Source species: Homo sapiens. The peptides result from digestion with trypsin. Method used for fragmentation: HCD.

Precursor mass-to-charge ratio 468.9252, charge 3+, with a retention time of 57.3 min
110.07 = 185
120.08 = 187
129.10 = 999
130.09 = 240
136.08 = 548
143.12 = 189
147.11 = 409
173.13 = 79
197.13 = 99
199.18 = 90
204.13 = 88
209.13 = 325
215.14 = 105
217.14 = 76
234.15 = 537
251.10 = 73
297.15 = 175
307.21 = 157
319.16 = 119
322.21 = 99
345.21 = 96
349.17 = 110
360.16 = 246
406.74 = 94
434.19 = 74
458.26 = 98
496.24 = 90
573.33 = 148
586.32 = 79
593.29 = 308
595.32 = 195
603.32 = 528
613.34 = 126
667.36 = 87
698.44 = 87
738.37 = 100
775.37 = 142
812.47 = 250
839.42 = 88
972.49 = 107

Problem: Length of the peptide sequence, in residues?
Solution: 13 residues in total.

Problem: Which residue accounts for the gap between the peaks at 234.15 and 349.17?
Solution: The difference is 115.02, which corresponds to aspartate (D), residue mass 115.03.

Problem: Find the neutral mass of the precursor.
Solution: The expression (m/z − 1.00728) × 3 evaluates to 1403.754 Da.

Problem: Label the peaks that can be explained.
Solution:
* 147.11 = y1 +K
* 234.15 = y2 +S
* 349.17 = y3 +D
* 496.24 = y4 +F
* 593.29 = y5 +P
* 297.15 = y5++
* 603.32 = y11++
* 667.36 = y12++ +K
* 698.44 = b7
* 812.47 = b8 +N
* 406.74 = b8++
* 586.32 = b11++ +PFD
* 129.10 = y1-H2O
* 130.09 = y1-NH3
* 360.16 = internal PFD
* 120.08 = F immonium

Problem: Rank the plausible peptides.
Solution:
1) AKSRVVGNPFDSK (0.99)

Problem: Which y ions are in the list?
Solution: y1, y2, y3, y4, y5, y11 and y12.